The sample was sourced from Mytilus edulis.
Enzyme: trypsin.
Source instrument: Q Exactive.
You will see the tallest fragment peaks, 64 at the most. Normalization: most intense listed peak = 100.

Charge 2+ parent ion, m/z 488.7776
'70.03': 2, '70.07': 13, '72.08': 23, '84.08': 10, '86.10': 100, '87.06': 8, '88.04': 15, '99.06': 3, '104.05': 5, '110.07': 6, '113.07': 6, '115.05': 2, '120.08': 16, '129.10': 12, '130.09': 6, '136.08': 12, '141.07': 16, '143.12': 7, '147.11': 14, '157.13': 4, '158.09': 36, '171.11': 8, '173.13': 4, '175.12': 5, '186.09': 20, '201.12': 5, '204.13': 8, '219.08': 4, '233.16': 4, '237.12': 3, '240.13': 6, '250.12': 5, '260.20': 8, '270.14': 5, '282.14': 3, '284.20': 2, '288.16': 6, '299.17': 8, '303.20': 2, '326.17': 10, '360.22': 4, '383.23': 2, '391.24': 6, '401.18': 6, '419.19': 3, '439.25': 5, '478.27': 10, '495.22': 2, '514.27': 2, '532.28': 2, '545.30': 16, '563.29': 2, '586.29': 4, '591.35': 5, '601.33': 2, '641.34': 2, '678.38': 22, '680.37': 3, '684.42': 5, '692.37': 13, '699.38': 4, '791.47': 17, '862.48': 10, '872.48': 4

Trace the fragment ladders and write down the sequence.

Precursor m/z 488.7776, charge 2+, neutral mass 975.541 Da.

From a start of water plus a proton (19.018), the y ions read from the C-terminal end:
y1 147.11: +128.09 = K
y2 260.20: +113.09 = L/I
y3 391.24: +131.04 = M
y4 478.27: +87.03 = S
y5 591.35: +113.08 = L/I
y6 678.38: +87.03 = S
y7 791.47: +113.09 = L/I
The last y ion falls 185.08 short of MH+, which corresponds to a gap that fits A + N, or G + Q (order open)

The b-ion series, read from the N-terminus, with a start of 1.007 (one proton):
b2 186.09: +185.08 = a gap that fits A + N, or G + Q (order open)
b3 299.17: +113.08 = L/I

Sequence with mass gaps: {185.08}LSLSMLK. I and L are not distinguished.

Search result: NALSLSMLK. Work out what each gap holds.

- NA: calculated 185.080, observed 185.08
The whole peptide comes to 975.542 Da, against 975.541 measured.

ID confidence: 99%
Fragment annotation: K-NH3 immonium 84.08; L/I immonium 86.10; a1 87.06; M immonium 104.05; y1-H2O 129.10; y1-NH3 130.09; y1 147.11; a2 158.09; internal-LS-CO 173.13; b2 186.09; internal-LS 201.12; internal-SM 219.08; y2 260.20; internal-SLS-H2O 270.14; b3-NH3 282.14; internal-SLS 288.16; b3 299.17; y3 391.24; internal-SLSM 419.19; y4 478.27; y5 591.35; y6 678.38; y7 791.47